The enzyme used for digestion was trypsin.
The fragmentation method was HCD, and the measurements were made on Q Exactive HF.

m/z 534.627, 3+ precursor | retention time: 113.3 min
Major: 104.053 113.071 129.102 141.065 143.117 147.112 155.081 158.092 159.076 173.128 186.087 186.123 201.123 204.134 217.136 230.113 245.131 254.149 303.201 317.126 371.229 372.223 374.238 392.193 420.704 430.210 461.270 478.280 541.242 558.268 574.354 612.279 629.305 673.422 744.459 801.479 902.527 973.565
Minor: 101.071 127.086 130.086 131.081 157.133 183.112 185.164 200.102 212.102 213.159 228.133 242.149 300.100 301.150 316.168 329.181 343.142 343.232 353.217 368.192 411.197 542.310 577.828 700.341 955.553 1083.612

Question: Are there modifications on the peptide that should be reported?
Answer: No modification to report.

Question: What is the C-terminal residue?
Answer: It is lysine (K).

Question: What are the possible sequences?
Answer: NAMLAGAATGAVLSAVGK (confidence 99%)

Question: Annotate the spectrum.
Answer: immonium M at 104.053, y1-H2O+ at 129.102, y1-NH3+ at 130.086, int. TG-CO at 131.081, int. TG-H2O at 141.065, y1+ at 147.112, a2+ at 158.092, int. TG at 159.076, int. LS-CO at 173.128, int. LS-H2O at 183.112, int. VL-CO at 185.164, b2+ at 186.087, y2-H2O+ at 186.123, int. AGA at 200.102, int. LS at 201.123, y2+ at 204.134, int. ATG-H2O at 212.102, int. VL at 213.159, int. ML-CO at 217.136, int. GAV at 228.133, int. ATG at 230.113, int. LAG at 242.149, int. ML at 245.131, b3-NH3+ at 300.100, int. GAAT at 301.150, y3+ at 303.201, int. AML at 316.168, b3+ at 317.126, int. TGAV at 329.181, int. AVLS at 371.229, y4+ at 374.238, b4+ at 430.210, y5+ at 461.270, y11-H2O++ at 478.280, b6-NH3+ at 541.242, y13-H2O++ at 542.310, b6+ at 558.268, y6+ at 574.354, y14-H2O++ at 577.828, b7-NH3+ at 612.279, b7+ at 629.305, y7+ at 673.422, b8+ at 700.341, y8+ at 744.459, y9+ at 801.479, y10+ at 902.527, y11-H2O+ at 955.553, y11+ at 973.565, y13-H2O+ at 1083.612

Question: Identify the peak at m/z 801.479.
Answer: At m/z 801.479 the ion is y9+, which denotes the last 9 residues (GAVLSAVGK), charge 1+.

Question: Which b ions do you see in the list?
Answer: b2, b3, b4, b6, b7 and b8.